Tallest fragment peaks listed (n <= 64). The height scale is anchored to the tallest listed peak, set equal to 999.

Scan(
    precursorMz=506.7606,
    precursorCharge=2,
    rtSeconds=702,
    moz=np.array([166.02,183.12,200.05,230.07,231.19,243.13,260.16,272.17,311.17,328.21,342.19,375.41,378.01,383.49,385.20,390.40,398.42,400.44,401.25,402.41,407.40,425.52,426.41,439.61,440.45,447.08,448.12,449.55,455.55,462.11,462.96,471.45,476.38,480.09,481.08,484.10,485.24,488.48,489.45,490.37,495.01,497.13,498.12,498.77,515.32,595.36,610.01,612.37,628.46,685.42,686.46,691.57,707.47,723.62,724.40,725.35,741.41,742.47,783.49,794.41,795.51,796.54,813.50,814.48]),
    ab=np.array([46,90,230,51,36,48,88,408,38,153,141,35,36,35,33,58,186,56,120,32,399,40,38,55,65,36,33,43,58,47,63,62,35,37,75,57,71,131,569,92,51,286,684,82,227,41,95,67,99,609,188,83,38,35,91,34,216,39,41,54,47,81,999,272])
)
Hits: {"AQQGLNEPR": "99%"}
Mods: none; Chemical formula: C41H69N15O15; Precursor error: -3.1 ppm; Explained intensity: 64%; Bonds covered: 6 of 8; Protein: Electron transfer flavoprotein subunit beta (etfB, P94550); Residues whose order the peaks leave open: A1-Q2, P8-R9
Annotated peaks: 272.17 y2; 401.25 y3; 515.32 y4; 628.46 y5; 685.42 y6; 813.50 y7; 407.40 y7++; 200.05 b2; 328.21 b3; 385.20 b4; 612.37 b6; 741.41 b7; 796.54 y7-NH3; 398.42 y7-H2O++; 183.12 b2-NH3; 311.17 b3-NH3; 595.36 b6-NH3; 724.40 b7-NH3; 498.12 prec-H2O++; 402.41 y3 iso1; 686.46 y6 iso1; 725.35 b7-NH3 iso1; 742.47 b7 iso1; 814.48 y7 iso1

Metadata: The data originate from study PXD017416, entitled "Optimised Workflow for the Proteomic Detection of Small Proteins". The sample derives from Bacillus subtilis subsp. subtilis str. 168. Sample details: strain: 168 trp+; material: cells (intracellular proteins); extract: Arg-C digest; method: LTQ Orbitrap Elite, CID. The peptide ions were fragmented by CID. Fragment m/z values are accurate only to about 0.5.